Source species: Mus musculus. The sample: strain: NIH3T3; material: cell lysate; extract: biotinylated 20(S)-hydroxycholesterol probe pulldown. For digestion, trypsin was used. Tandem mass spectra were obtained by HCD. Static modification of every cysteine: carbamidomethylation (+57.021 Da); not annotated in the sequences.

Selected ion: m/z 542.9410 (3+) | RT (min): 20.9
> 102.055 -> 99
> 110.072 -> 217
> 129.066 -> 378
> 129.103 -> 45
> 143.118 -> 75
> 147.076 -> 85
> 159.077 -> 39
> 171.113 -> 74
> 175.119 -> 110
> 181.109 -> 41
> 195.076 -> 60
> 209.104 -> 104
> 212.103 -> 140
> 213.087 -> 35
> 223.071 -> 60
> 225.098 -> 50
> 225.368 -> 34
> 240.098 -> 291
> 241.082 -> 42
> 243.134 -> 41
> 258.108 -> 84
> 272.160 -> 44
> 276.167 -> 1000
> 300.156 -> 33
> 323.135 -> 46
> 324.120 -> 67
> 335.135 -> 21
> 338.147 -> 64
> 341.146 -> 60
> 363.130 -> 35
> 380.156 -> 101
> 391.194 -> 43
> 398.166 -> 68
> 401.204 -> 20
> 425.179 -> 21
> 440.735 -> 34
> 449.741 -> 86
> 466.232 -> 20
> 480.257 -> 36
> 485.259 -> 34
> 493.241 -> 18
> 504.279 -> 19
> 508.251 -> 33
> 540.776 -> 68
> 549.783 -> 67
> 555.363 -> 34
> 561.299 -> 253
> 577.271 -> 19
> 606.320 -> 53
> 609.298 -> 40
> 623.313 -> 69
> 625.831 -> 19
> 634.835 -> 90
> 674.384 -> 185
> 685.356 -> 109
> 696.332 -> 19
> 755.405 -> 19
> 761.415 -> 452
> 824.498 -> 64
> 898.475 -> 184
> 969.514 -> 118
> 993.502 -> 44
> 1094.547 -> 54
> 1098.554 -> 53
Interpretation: EQTGLEAHSLGLDTR
Reliability: very strong, 99%
Competing matches: none in contention
Modifications: none
Monoisotopic mass: 1625.8009 Da
Matched intensity: 74%
Bond coverage: 13 of 14
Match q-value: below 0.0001
From protein: Lanosterol synthase (Lss, Q8BLN5)
Taxon: Mus musculus
Peaks accounted for:
> 102.055 -> 99 a1
> 110.072 -> 217 Imm-H
> 129.066 -> 378 n/a
> 129.103 -> 45 n/a
> 143.118 -> 75 int(GL-CO)
> 147.076 -> 85 n/a
> 159.077 -> 39 int(TG)
> 171.113 -> 74 int(GL)
> 175.119 -> 110 y1
> 181.109 -> 41 int(AH-CO)
> 195.076 -> 60 n/a
> 209.104 -> 104 int(AH)
> 212.103 -> 140 n/a
> 213.087 -> 35 n/a
> 223.071 -> 60 n/a
> 225.098 -> 50 int(HS)
> 225.368 -> 34 n/a
> 240.098 -> 291 b2-H2O
> 241.082 -> 42 b2-NH3
> 243.134 -> 41 int(LE)
> 258.108 -> 84 b2
> 272.160 -> 44 int(TGL)
> 276.167 -> 1000 y2
> 300.156 -> 33 int(GLE)
> 323.135 -> 46 n/a
> 324.120 -> 67 n/a
> 335.135 -> 21 n/a
> 338.147 -> 64 int(EAH)
> 341.146 -> 60 b3-H2O
> 363.130 -> 35 n/a
> 380.156 -> 101 n/a
> 391.194 -> 43 y3
> 398.166 -> 68 b4-H2O
> 401.204 -> 20 int(TGLE)
> 425.179 -> 21 int(EAHS)
> 440.735 -> 34 y8-H2O++
> 449.741 -> 86 y8++
> 466.232 -> 20 n/a
> 480.257 -> 36 n/a
> 485.259 -> 34 y9++
> 493.241 -> 18 n/a
> 504.279 -> 19 y4
> 508.251 -> 33 n/a
> 540.776 -> 68 y10-H2O++
> 549.783 -> 67 y10++
> 555.363 -> 34 n/a
> 561.299 -> 253 y5
> 577.271 -> 19 n/a
> 606.320 -> 53 y11++
> 609.298 -> 40 n/a
> 623.313 -> 69 n/a
> 625.831 -> 19 y12-H2O++
> 634.835 -> 90 y12++
> 674.384 -> 185 y6
> 685.356 -> 109 y13++
> 696.332 -> 19 n/a
> 755.405 -> 19 n/a
> 761.415 -> 452 y7
> 824.498 -> 64 n/a
> 898.475 -> 184 y8
> 969.514 -> 118 y9
> 993.502 -> 44 n/a
> 1094.547 -> 54 n/a
> 1098.554 -> 53 y10